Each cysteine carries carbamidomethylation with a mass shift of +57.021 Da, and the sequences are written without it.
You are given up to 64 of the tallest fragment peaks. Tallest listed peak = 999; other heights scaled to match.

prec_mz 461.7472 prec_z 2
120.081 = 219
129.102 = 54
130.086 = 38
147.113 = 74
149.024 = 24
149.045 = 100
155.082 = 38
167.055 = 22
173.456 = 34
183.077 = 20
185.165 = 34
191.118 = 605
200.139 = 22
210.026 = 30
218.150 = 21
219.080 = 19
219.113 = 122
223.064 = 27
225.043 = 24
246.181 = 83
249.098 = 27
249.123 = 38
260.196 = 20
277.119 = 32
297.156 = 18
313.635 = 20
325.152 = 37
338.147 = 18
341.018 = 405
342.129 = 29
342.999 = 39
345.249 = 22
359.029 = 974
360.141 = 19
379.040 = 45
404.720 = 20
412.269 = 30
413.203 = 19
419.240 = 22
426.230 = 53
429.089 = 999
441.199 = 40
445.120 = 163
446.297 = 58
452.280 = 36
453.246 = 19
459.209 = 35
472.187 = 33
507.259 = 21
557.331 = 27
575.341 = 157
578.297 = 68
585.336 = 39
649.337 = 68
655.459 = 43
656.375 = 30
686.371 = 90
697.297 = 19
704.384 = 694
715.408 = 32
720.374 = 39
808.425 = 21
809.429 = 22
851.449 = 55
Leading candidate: AFEETVVK
Est. probability: 0.99
Mods: none | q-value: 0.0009 | Taxon: Dehalococcoides mccartyi
Peaks accounted for:
120.08  immonium F
129.10  y1-H2O
130.09  y1-NH3
147.11  y1
191.12  a2
219.11  b2
246.18  y2
342.13  EET-H2O internal
345.25  y3
360.14  EET internal
426.23  y7^2
446.30  y4
459.21  EETV internal
557.33  y5-H2O
575.34  y5
686.37  y6-H2O
704.38  y6
851.45  y7

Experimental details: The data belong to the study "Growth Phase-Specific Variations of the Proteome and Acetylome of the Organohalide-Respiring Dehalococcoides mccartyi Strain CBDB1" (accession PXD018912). The specimen is from Dehalococcoides mccartyi CBDB1. Conditions of this sample: strain: CBDB1; material: cells; medium: carbonate-buffered synthetic medium with acetate, hydrogen and 1,2,3-trichlorobenzene. enzyme=trypsin.